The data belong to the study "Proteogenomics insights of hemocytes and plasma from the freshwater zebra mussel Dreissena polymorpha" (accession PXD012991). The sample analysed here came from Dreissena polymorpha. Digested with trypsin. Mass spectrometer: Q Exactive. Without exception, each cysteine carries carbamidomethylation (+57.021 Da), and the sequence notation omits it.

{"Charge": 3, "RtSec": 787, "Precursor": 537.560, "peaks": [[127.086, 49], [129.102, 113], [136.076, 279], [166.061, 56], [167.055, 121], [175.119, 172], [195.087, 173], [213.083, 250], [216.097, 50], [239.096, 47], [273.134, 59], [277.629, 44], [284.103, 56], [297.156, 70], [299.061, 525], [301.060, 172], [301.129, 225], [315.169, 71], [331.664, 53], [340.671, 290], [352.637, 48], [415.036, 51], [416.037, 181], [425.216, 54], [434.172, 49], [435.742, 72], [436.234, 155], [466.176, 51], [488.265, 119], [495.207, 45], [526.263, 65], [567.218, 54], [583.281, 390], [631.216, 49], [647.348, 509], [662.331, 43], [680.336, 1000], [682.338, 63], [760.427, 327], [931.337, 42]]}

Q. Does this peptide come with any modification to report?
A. Yes, the peptide bears oxidation on M6.

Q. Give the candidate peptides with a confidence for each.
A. YHGHSM[Oxidation]SDPGTSYR, 99%

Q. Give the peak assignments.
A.
- 680.336: y(6)
- 583.281: y(5)
- 340.671: y(6)++
- 136.076: Y immonium
- 301.129: b(2)
- 195.087: internal HG
- 175.119: y(1)
- 526.263: y(4)
- 273.134: a(2)
- 425.216: y(3)
- 331.664: y(6)-H2O++
- 466.176: b(8)++
- 495.207: b(4)
- 662.331: y(6)-H2O
- 931.337: b(8)